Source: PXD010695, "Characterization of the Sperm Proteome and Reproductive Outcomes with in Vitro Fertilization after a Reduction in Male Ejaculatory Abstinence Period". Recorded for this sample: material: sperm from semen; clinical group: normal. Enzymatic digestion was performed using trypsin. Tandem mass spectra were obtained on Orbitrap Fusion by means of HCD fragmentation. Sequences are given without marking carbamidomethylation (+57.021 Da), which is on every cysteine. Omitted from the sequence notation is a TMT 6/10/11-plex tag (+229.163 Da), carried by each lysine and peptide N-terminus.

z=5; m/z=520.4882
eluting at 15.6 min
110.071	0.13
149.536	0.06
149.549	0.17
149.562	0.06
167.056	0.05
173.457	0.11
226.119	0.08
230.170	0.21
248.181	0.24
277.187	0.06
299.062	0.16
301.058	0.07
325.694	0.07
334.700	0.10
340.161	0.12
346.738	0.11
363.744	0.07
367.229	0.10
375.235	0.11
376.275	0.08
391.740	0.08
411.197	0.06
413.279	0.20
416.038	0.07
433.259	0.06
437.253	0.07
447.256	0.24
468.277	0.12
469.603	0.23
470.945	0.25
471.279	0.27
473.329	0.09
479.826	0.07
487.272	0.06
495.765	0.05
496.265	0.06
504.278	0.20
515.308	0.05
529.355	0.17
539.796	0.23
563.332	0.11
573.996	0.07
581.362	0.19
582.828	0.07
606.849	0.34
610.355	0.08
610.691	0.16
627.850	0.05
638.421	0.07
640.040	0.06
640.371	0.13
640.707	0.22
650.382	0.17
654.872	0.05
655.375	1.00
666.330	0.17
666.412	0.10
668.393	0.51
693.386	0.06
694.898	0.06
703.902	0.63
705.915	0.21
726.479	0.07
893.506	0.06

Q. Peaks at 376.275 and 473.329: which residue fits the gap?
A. Gap: 97.054 | Match: proline (P) | Residue mass: 97.053

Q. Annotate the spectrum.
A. y1 +K at 376.275, y2 +P at 473.329, y4 +PR at 726.479, y4++ at 363.744, y5++ +V at 413.279, y8++ +GQD at 563.332, y9++ +S at 606.849, y10++ +P at 655.375, y10+++ at 437.253, y11++ +P at 703.902, y11+++ at 469.603, b1 +H at 367.229, b2 +T at 468.277, b3 +L at 581.362, b4 +S at 668.393, b4++ at 334.700, b6 +PQ at 893.506, b6++ at 447.256, b7++ +N at 504.278, b8++ +A at 539.796, y11-H2O++ at 694.898, b4-H2O at 650.382, b4-H2O++ at 325.694, b7-NH3++ at 495.765, internal PQ at 226.119, internal PQN at 340.161, internal PQNA at 411.197, imm H at 110.071, tag ion at 230.170, b7-NH3++ isotope at 496.265

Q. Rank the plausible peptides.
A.
1) HTLSPQNANPPSGQDVPRPK 99%

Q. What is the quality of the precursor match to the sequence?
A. Theory gives m/z 520.4889; the error is then -1.3 ppm.

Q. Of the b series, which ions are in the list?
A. b1, b2, b3, b4, b6, b7 and b8.

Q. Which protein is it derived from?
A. Isoform 3 of Calcium-binding tyrosine phosphorylation-regulated protein (CABYR, O75952-3), residues 308 to 327.

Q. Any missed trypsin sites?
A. No site was missed.